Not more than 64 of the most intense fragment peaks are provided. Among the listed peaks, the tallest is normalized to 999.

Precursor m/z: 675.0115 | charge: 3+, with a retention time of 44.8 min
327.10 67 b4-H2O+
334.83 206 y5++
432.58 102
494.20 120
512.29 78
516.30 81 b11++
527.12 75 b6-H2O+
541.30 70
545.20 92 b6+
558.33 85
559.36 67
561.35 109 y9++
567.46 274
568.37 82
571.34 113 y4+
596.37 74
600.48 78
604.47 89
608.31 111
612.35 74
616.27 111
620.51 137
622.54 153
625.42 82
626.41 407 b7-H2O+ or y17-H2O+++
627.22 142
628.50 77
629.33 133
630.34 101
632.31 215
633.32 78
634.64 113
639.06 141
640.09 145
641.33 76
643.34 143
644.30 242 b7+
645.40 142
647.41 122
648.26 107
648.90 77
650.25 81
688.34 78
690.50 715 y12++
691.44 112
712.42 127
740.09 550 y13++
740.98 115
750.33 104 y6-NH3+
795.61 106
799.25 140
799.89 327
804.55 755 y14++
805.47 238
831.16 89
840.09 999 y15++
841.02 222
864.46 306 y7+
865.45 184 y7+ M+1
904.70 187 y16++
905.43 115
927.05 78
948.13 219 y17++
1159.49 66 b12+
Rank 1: GASEAEVGNSEKPVPPLWR (confident)
Modified residues: none; Mass error: -2.2 ppm; Bonds covered: 11 of 18; Source protein: G10 protein (TCDM_06572, V5AWF3); Neutral mass: 2022.013 Da

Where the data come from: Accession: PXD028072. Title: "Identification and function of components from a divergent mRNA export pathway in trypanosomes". Derived from Trypanosoma cruzi Dm28c. Sample details: strain: Dm28c; treatment: pull-down bait TcSub2. The enzyme used for digestion was trypsin. The data come from LTQ Orbitrap XL ETD. Fragment masses are of low resolution, good to about 0.5 m/z.